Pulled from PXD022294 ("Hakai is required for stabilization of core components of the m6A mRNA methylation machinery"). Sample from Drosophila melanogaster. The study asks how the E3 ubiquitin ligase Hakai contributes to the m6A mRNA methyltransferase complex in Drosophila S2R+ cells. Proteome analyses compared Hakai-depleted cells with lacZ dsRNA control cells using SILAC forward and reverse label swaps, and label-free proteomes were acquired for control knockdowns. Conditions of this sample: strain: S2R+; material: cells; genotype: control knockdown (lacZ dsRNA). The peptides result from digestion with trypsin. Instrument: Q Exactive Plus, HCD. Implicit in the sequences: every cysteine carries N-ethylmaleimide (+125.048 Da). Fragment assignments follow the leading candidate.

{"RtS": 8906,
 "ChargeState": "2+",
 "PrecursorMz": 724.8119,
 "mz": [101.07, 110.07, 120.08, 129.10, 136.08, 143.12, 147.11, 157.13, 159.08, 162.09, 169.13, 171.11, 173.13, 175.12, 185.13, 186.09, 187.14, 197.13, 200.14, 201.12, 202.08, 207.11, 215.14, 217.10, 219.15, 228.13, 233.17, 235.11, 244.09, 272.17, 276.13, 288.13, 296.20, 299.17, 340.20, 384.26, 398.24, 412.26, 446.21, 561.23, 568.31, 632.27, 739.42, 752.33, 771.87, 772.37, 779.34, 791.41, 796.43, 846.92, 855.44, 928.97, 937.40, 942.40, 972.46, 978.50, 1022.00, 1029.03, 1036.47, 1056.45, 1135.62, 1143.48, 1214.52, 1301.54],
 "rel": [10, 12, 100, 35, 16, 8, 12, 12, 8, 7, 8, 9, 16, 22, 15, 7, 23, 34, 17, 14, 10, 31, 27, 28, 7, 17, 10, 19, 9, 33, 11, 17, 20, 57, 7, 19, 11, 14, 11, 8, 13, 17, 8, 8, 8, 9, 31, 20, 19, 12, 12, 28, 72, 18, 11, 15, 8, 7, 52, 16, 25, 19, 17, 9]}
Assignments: y1 147.11; y3 446.21; y4 561.23; y5 632.27; y6 779.34; y7 942.40; y8 1056.45; y9 1143.48; y10 1214.52; y11 1301.54; b2 235.11; y1-18 129.10; y2-18 200.14; y2-17 201.12; b2-18 217.10; b3-18 288.13; a2 207.11; imm(F) 120.08; imm(Y) 136.08
Sequence: FSASNYFADCAK
Est. probability: 0.99
Other contenders: none found
Mods: only the fixed ones; Chemical formula: C65H89N15O21S; Mass error: +1.0 ppm; Matched intensity: 36%; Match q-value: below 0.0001; From protein: long-chain-fatty-acid--CoA ligase (Fatp1, E1JHE4); Protein positions: 418-429; Organism: Drosophila melanogaster; Neutral mass: 1447.609 Da